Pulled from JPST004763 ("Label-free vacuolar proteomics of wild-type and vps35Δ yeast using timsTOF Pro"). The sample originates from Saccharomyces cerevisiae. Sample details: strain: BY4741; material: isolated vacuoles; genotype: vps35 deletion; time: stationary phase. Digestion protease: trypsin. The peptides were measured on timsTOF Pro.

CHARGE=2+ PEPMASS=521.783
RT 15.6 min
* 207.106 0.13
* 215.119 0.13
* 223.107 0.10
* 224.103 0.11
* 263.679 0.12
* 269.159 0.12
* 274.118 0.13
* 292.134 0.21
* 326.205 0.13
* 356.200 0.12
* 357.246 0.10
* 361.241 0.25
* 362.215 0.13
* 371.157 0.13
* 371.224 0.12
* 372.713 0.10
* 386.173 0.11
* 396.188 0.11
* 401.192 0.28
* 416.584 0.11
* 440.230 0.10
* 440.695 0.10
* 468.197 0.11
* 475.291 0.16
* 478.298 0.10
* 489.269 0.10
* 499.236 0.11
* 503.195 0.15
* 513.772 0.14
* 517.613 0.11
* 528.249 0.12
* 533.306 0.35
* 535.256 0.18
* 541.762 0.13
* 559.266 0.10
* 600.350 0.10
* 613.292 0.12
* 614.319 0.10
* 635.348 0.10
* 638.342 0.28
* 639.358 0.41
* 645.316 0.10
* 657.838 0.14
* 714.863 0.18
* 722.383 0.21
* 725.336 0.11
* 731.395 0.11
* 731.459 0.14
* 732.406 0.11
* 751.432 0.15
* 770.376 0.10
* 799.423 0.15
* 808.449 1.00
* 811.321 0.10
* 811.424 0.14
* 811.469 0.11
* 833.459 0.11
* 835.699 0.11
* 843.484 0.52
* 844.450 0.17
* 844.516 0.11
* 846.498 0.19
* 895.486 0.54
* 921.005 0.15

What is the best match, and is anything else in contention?
  FSGLYNITK	99%

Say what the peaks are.
361.241 → y3
475.291 → y4
638.342 → y5
751.432 → y6
808.449 → y7
895.486 → y8
292.134 → b3
274.118 → b3-H2O

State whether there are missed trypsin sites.
None were missed.

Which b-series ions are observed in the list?
b3.